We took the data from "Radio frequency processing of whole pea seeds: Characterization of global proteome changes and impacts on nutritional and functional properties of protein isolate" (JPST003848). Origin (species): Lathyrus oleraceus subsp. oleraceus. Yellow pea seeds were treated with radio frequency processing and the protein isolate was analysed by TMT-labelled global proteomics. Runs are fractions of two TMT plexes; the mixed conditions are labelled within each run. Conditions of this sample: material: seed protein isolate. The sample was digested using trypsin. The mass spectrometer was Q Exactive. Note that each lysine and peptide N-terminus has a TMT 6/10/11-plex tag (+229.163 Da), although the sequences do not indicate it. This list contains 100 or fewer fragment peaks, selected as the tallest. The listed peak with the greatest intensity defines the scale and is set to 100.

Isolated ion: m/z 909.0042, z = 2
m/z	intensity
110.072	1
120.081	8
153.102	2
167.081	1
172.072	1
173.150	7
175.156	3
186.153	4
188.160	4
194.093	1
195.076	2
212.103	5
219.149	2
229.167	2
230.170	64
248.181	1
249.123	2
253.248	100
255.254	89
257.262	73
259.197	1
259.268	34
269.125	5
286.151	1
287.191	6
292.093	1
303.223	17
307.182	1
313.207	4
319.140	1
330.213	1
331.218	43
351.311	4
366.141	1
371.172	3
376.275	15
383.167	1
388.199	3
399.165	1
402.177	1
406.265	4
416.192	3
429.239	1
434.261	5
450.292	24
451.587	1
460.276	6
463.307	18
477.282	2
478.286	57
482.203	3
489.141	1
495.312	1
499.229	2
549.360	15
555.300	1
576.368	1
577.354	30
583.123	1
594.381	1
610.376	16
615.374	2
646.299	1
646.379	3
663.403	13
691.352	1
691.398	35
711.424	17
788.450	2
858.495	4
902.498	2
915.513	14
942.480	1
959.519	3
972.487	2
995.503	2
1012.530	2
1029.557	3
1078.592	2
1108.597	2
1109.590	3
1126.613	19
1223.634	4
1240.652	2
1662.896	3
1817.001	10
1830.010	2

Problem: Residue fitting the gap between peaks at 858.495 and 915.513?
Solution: Gap: 57.018 | Match: glycine (G) | Residue mass: 57.021

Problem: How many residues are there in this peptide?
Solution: A total of 12 residues.

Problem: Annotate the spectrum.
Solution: imm(F) 120.081 | internal NG 172.072 | internal NP 212.103 | intact tag 230.170 | internal FT 249.123 | internal PNG 269.125 | a1 303.223 | internal NGF 319.140 | b1 331.218 | y1 376.275 | internal NPNG 383.167 | internal PNGF 416.192 | a2 450.292 | b2-H2O 460.276 | y2 463.307 | b2 478.286 | a3 549.360 | y8-NH3++ 555.300 | b3 577.354 | y3 610.376 | a4 663.403 | b4 691.398 | y4 711.424 | b5 788.450 | y5 858.495 | b6 902.498 | y6 915.513 | b7-NH3 942.480 | b7 959.519 | y7-NH3 1012.530 | y7 1029.557 | y8-H2O 1108.597 | y8-NH3 1109.590 | y8 1126.613 | y9-NH3 1223.634 | y9 1240.652 | parent 1817.001

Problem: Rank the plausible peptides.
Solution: TFVNPNGFTFSK
Conf.: 99%

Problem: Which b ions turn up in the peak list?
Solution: b1, b2, b3, b4, b5, b6 and b7.

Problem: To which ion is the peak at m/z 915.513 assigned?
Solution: The signal at m/z 915.513 is annotated y6: the last 6 residues (GFTFSK), charge 1+.

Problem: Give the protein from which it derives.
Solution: Proteasome subunit beta (KIW84_035184, A0A9D5B5E5, Pisum sativum), residues 234 to 245.